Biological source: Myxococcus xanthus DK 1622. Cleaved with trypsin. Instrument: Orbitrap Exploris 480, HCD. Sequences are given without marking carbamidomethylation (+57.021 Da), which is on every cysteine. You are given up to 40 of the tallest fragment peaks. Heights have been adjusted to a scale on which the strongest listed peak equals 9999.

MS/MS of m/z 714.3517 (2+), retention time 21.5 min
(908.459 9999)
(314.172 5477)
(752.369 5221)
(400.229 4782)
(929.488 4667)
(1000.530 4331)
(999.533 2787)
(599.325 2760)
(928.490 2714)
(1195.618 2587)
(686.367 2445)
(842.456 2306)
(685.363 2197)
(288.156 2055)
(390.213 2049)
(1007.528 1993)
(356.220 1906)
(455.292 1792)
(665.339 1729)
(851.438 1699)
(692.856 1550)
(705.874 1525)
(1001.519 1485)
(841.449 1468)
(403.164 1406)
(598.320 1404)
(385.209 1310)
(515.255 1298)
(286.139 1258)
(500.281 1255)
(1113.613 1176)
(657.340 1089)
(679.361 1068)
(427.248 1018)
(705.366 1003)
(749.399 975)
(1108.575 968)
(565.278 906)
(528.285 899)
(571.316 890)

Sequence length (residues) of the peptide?
Its length is 15 residues.

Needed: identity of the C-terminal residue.
R (arginine).

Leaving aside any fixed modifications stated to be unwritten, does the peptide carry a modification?
No modification to report.

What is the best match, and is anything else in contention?
TMSTVGVSGAFSGAR
Chance of being right: 0.99
Not ruled out: none

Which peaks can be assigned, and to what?
  288.156 internal STV
  390.213 y4
  403.164 b4-H2O
  665.339 y7
  752.369 y8
  851.438 y9
  908.459 y10
  1007.528 y11
  1108.575 y12
  1195.618 y13
Another precursor seems to contribute: IAELASGVAVDPQR [z=2] - b3 314.172, y3 400.229, y4 515.255, y6 685.363, y8 841.449, y9 928.490